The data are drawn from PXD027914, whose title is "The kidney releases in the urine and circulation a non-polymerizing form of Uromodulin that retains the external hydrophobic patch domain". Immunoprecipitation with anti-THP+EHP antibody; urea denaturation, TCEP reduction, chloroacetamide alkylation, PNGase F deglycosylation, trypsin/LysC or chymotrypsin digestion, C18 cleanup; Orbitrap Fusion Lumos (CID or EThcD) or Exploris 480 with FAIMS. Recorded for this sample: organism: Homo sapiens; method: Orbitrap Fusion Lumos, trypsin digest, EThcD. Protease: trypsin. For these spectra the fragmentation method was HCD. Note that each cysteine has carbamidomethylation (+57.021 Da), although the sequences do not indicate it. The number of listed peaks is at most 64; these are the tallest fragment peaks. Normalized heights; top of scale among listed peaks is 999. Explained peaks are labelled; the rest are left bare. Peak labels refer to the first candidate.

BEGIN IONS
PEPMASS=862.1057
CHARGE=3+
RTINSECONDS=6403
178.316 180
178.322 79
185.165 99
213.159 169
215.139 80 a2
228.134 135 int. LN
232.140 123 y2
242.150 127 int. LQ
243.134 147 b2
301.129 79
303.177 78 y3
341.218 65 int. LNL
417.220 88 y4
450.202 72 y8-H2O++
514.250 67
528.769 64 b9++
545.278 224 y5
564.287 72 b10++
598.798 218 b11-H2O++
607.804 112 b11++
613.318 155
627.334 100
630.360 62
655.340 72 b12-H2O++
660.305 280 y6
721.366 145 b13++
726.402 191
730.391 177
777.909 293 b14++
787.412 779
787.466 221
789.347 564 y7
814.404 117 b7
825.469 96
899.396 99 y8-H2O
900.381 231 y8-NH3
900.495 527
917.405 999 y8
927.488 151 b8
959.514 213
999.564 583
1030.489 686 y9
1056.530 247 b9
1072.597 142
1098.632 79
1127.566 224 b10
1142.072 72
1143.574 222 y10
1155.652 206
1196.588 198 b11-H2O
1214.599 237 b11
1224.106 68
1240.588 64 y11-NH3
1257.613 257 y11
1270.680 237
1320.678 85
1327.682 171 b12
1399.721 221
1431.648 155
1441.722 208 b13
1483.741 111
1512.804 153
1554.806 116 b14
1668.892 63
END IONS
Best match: LETANRELEASLNLLQEDQNAGR, probability 99%
PTMs: none; Monoisotopic mass: 2583.2889 Da; Error: +2.5 ppm; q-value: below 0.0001; Precursor neutral mass: 2583.295 Da; Residues the ladder does not order: L1-E2, T3-E7, G22-R23
Further peaks fit a co-eluting peptide: VIIEDGVVIGPNCVIK/2 at m/z 862.98, with b2 213.159, b6 627.334, b7 726.402, y6 730.391, y7 787.412, b8 825.469, y8 900.495, y9 999.564, y10 1098.632, y11 1155.652, y12 1270.680, y13 1399.721, y14 1512.804